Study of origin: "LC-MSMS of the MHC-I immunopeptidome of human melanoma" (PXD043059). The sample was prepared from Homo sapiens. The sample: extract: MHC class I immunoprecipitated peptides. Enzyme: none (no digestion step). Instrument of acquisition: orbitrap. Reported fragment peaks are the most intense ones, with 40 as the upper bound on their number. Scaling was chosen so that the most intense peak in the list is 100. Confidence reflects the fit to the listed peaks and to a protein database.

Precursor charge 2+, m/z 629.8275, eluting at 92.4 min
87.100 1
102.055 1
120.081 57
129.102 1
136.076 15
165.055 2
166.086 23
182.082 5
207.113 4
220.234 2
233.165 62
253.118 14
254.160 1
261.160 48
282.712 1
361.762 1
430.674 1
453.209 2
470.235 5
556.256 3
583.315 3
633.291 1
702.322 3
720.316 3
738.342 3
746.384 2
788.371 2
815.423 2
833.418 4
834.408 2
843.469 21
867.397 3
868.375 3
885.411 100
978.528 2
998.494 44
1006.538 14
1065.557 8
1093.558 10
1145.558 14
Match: LFLPRTDYSF 99%
Mods: none; Elemental formula: C61H87N13O16; Monoisotopic mass: 1257.6394 Da; Precursor mass error: +0.9 ppm; Explained intensity: 88%; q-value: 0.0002; Observed mass: 1257.640 Da; Order not fixed by the main ion series: P4-D7
Fragment annotation: y7 = 885.41; a2 = 233.17; imm. F = 120.08; b2 = 261.16; y8 = 998.49; y1 = 166.09; b7 = 843.47; imm. Y = 136.08; y9 = 1145.56; y2 = 253.12; b8 = 1006.54; b9 = 1093.56; internal PRTD = 470.24; y7-NH3 = 868.38; y7-H2O = 867.40; internal PR = 254.16